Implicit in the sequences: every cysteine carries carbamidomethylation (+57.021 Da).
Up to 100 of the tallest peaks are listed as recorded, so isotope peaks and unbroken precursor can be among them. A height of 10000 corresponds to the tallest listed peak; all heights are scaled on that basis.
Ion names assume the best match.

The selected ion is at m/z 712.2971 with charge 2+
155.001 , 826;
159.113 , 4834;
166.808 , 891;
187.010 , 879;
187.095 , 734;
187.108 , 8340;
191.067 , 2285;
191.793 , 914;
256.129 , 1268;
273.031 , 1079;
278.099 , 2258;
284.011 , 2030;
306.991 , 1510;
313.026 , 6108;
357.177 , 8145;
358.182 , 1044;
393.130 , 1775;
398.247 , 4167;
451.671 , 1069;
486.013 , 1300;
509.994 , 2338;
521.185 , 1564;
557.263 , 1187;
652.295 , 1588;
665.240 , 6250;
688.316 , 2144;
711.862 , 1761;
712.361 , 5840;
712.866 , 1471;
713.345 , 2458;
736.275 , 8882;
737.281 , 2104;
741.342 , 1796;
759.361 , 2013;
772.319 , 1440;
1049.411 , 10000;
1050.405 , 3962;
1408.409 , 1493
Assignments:
191.067,y2 +GD
278.099,y3 +S
393.130,y4 +D
521.185,y5 +Q
665.240,y7 +GS
736.275,y8 +A
1049.411,y11 +PSE
187.108,b2 +SV
688.316,b7
759.361,b8 +A
256.129,b3-H2O
357.177,b4-H2O
741.342,b8-H2O
159.113,a2
358.182,b4-H2O isotope
737.281,y8 isotope
Best hit: SVSTPSEAGSQDSGD
Reliability: 99%
Next best: -
Modifications: none; Matched intensity: 59%; Precursor neutral mass: 1422.580 Da; Residues whose order the peaks leave open: S1-V2, S3-T4, P5-E7, G9-S10, G14-D15

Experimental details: Sample: Homo sapiens. Fragmentation mode: HCD.